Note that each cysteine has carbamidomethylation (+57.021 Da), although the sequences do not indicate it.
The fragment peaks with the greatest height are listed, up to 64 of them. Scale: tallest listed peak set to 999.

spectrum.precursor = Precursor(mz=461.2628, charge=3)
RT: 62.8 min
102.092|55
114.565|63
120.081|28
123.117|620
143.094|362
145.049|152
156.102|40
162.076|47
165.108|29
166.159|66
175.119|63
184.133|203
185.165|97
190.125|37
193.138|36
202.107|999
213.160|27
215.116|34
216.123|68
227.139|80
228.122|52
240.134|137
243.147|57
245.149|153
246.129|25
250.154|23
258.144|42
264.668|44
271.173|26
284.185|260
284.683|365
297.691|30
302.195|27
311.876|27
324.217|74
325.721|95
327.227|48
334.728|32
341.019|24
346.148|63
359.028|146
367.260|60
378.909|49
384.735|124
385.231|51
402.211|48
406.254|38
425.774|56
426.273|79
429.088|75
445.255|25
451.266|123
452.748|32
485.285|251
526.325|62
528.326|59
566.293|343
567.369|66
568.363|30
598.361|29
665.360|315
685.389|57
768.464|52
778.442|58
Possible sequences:
- LVFTWHVVPQR [0.90]
PTMs: none | Error: -0.1 ppm | Explained intensity: 4% | Bond coverage: 4 of 10 | Source protein: Polypeptide N-acetylgalactosaminyltransferase 12 (Galnt12, Q8BGT9) | Protein positions: 278-288 | Taxon: Mus musculus | Measured neutral mass: 1380.767 Da | Order taken from the database: L1-V2, F3-H6, V8-Q10
Fragment matches: 185.17 [a2] | 175.12 [y1] | 452.75 [y7-NH3^2] | 598.36 [y5] | 120.08 [Imm-F] | 213.16 [b2] | 250.15 [y4^2]
Likely co-fragmented peptide: GSLVDYLR (2+, m/z 461.75): 258.14 [b3] | 451.27 [y3] | 566.29 [y4] | 665.36 [y5] | 778.44 [y6]

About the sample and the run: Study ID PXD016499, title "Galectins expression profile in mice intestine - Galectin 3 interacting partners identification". Source organism: Mus musculus. Experimental condition: strain: C57BL/6; material: jejunum enterocytes. The digesting enzyme was trypsin. Fragmentation technique: HCD.